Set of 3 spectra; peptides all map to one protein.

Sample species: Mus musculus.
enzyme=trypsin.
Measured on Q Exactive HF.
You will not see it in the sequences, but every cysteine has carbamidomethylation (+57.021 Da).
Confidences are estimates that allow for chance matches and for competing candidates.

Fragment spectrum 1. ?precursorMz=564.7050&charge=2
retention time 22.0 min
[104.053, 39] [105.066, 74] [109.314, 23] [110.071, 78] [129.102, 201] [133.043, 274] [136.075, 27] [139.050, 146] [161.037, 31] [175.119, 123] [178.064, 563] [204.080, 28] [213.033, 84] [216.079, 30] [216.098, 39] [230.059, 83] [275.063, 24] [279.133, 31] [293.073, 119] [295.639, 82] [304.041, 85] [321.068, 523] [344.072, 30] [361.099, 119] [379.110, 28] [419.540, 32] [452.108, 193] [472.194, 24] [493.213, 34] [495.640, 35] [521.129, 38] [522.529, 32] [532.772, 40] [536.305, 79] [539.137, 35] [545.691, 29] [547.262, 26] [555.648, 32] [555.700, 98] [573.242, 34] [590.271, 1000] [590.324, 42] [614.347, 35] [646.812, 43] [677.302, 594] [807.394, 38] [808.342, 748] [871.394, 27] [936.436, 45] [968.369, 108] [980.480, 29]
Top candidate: CCMSPGTCR (99%)
Marked peaks: 590.271 y5, 808.342 y7, 677.302 y6, 321.068 b2, 133.043 a1, 452.108 b3, 175.119 y1, 293.073 a2, 361.099 internal CMS-H2O, 968.369 y8, 555.700 p-H2O^2, 295.639 y5^2, 104.053 imm(M), 521.129 b4-H2O, 539.137 b4, 493.213 y4, 573.242 y5-NH3, 379.110 internal CMS

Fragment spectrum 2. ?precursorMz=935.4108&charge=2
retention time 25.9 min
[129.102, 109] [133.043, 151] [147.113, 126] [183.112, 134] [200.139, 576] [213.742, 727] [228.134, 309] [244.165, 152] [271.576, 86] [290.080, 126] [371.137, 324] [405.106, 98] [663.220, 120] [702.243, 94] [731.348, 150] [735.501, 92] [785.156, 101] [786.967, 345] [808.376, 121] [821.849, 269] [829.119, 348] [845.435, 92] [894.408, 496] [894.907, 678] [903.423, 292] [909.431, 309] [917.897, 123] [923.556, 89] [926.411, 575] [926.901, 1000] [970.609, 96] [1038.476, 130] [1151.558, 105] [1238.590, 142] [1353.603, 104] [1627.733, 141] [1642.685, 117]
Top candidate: QVCEDSLETEKM(+15.99)EQK (99%)
Marked peaks: 926.901 p-NH3^2, 200.139 a2, 926.411 p-H2O^2, 371.137 b3-NH3, 228.134 b2, 909.431 y7, 821.849 y13^2, 133.043 imm(C(cam)), 1238.590 y10, 1038.476 y8, 290.080 internal CE, 147.113 y1, 1642.685 y13, 129.102 y1-H2O, 1151.558 y9, 405.106 internal CED, 702.243 b6-NH3, 845.435 y7-CH4SO

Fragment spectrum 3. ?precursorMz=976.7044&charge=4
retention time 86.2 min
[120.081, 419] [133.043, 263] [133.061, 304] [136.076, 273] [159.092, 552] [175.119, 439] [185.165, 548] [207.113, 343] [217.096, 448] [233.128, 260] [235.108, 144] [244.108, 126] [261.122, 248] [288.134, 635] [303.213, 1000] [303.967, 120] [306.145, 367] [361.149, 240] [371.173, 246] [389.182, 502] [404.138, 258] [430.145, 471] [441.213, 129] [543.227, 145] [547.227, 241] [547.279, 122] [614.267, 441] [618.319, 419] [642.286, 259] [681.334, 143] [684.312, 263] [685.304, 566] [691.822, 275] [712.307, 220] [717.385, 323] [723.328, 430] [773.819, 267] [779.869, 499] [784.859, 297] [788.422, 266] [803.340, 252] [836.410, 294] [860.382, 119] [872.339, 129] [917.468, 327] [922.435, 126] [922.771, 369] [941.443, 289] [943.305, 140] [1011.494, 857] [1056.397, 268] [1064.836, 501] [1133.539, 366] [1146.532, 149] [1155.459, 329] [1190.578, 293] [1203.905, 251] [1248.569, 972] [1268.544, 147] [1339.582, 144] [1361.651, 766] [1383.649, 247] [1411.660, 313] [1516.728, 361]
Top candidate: FSAYGWCPLGPQCPQSHDIDLIIDTDEAVAEDKR (99%)
Marked peaks: 303.213 y2, 1248.569 y11, 1011.494 y27^3, 1361.651 y12, 288.134 b3-H2O, 159.092 imm(W), 1064.836 y28^3, 217.096 b2-H2O, 175.119 y1, 120.081 imm(F), 618.319 y5, 922.771 y24^3 iso1, 306.145 b3, 1133.539 y10, 1516.728 y27^2, 207.113 a2, 917.468 y8, 717.385 y6, 1411.660 y25^2, 1190.578 y21^2, 941.443 y25^3, 136.076 imm(Y), 788.422 y7, 684.312 a6, 133.043 imm(C(cam)), 404.138 internal GWC, 371.173 internal CPL, 712.307 b6, 235.108 b2, 681.334 y12^2, 872.339 b7, 922.435 y24^3, 244.108 internal GW, 547.279 y4

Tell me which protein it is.
Target of EGR1 protein 1 (Toe1, Q9D2E2).

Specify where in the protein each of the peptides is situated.
CCMSPGTCR (285-293), FSAYGWCPLGPQCPQSHDIDLIIDTDEAVAEDKR (304-337), QVCEDSLETEKMEQK (370-384).

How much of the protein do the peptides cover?
The covered part amounts to 58 of 511 residues (11%).